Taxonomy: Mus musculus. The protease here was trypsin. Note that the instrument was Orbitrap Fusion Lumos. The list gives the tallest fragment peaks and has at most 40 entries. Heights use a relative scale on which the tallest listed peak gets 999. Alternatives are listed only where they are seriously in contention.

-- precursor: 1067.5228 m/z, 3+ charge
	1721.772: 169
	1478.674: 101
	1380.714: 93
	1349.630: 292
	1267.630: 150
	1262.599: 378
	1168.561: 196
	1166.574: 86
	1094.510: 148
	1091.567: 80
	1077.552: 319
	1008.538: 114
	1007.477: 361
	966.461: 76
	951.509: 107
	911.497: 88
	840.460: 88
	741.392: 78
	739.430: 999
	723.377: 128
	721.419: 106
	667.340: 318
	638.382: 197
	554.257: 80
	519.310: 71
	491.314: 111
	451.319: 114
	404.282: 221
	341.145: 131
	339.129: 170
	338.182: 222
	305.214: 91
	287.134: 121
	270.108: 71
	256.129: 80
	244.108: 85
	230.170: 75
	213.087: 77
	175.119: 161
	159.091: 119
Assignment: [TMTpro]-VSFTPDGC[Carbamidomethyl]VLVGWESPASPGADISEYR (almost certain, 99%)
PTMs: a TMTpro tag on the N-terminus and carbamidomethylation on C8 | Chemical formula: C136[13C]7H215N33[15N]2O46S | Theoretical neutral mass: 3199.5457 Da | Error: +0.3 ppm | Intensity explained: 78% | Bonds covered: 19 of 26 | Protein's organism: Mus musculus | Precursor neutral mass: 3199.547 Da | Residues the ladder does not order: P5-D6, G12-W13, P16-A17, P19-D22, S24-E25
Identified fragments: 175.119 (y1), 338.182 (y2), 554.257 (y4), 667.340 (y5), 1007.477 (y9), 1094.510 (y10), 1262.599 (y12), 1349.630 (y13), 1478.674 (y14), 1721.772 (y16), 404.282 (b1), 491.314 (b2), 638.382 (b3), 739.430 (b4), 951.509 (b6), 1008.538 (b7), 1168.561 (b8), 1267.630 (b9), 1380.714 (b10), 721.419 (b4-H2O), 213.087 (int(PD)), 244.108 (int(GW)), 256.129 (int(SPA)), 270.108 (int(PDG)), 341.145 (int(PGAD)), 159.091 (W immonium), 305.214 (cleaved tag)